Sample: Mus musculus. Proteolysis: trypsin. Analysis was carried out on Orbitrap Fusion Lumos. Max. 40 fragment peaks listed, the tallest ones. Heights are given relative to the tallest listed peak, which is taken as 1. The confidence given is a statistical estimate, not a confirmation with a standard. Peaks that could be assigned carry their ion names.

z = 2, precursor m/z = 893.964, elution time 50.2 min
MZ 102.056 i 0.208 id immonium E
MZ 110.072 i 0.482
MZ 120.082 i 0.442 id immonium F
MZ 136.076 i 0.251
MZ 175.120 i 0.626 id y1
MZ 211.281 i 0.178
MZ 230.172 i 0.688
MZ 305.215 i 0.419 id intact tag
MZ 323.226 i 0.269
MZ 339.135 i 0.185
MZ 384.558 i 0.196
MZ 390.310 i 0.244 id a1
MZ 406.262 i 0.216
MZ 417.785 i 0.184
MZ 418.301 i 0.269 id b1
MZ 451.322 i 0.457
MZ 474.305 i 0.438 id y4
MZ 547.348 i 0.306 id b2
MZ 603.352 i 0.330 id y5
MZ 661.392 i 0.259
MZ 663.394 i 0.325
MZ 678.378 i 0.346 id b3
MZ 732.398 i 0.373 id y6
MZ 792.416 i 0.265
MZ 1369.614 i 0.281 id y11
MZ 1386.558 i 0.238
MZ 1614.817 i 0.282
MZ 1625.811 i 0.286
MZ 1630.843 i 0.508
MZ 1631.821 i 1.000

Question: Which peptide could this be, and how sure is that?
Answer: (+304.21)-IEMFTEEESLVR
Certainty: good, 90%
Runners-up: none

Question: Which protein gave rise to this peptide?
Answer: FERM and PDZ domain-containing protein 4 (Frmpd4, A2AFR3), residues 470 to 481.

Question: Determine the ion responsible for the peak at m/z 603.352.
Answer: m/z 603.352 = y5; the last 5 residues (ESLVR), charge 1+.

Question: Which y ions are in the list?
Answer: y1, y4, y5, y6 and y11.